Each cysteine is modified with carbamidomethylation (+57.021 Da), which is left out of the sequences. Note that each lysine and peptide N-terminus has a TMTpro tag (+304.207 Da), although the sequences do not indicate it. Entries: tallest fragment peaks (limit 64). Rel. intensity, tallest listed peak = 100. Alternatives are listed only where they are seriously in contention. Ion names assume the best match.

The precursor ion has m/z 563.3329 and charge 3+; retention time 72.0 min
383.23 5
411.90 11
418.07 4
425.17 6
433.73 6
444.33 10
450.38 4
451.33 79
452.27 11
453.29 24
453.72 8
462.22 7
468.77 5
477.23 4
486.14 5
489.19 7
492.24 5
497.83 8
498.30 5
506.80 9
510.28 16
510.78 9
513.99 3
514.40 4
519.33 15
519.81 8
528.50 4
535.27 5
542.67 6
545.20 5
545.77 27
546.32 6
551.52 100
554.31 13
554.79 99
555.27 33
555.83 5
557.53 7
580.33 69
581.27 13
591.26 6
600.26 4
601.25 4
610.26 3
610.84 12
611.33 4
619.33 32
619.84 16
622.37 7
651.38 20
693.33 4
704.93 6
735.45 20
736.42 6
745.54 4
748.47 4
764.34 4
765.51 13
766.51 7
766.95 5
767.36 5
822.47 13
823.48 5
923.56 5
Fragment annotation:
451.33 → y1 +K
580.33 → y2 +E
651.38 → y3 +A
765.51 → y4 +N
433.73 → y5²⁺ +T
477.23 → y6²⁺ +S
551.52 → b2 +FV
622.37 → b3 +A
735.45 → b4 +L
822.47 → b5 +S
411.90 → b5²⁺
923.56 → b6 +T
519.33 → b7²⁺ +N
554.79 → b8²⁺ +A
619.84 → b9²⁺ +E
453.29 → b6-H2O²⁺
510.28 → b7-H2O²⁺
545.77 → b8-H2O²⁺
581.27 → y2 13C
736.42 → b4 13C
766.51 → y4 13C
823.48 → b5 13C
Suggested sequence: FVALSTNAEK 99%
PTMs: only the fixed ones | Molecular formula: C64[13C]14H128N14[15N]4O22 | Matched intensity: 66% | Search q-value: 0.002 | Organism: Streptomyces formicae | Neutral mass: 1686.977 Da

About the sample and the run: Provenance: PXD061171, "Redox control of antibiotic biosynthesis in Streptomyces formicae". Taxon: Streptomyces formicae. Recorded for this sample: material: whole-cell biomass; medium: SFM agar; time: 5 days growth. Enzymatic digestion was performed using trypsin. Setup: Orbitrap Eclipse, CID. Fragment masses are of low resolution, good to about 0.5 m/z.